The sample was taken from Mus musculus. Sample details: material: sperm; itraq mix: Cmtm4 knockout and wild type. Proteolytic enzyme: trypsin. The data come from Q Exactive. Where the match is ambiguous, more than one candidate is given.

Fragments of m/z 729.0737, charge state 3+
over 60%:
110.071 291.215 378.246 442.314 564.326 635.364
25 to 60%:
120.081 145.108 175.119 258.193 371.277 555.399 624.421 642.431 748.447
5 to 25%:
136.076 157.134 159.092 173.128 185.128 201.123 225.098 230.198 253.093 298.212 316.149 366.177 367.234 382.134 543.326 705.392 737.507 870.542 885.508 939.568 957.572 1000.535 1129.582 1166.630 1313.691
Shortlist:
* (itraq4)-LIALSIDSVEDHLAWSK(itraq4) (confidence 99%)
Calculated mass: 2184.2034 Da; Intensity explained: 89%; Bonds covered: 15 of 16; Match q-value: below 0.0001; Source protein: Peroxiredoxin-6 (Prdx6, O08709); Protein's organism: Mus musculus
Annotated peaks: {"immonium H": 110.071, "tag ion": 145.108, "int IA-CO": 157.134, "immonium W": 159.092, "int LS-CO": 173.128, "int IA": 185.128, "int LS": 201.123, "int DH-CO": 225.098, "a1": 230.198, "int DH": 253.093, "b1": 258.193, "y1": 291.215, "int IAL": 298.212, "int SID": 316.149, "int DHL": 366.177, "b2": 371.277, "y2": 378.246, "int EDH": 382.134, "b3": 442.314, "b4": 555.399, "y3": 564.326, "b5-H2O": 624.421, "y4": 635.364, "b5": 642.431, "b6-H2O": 737.507, "y5": 748.447, "b7": 870.542, "y6": 885.508, "b8-H2O": 939.568, "b8": 957.572, "y7": 1000.535, "y8": 1129.582}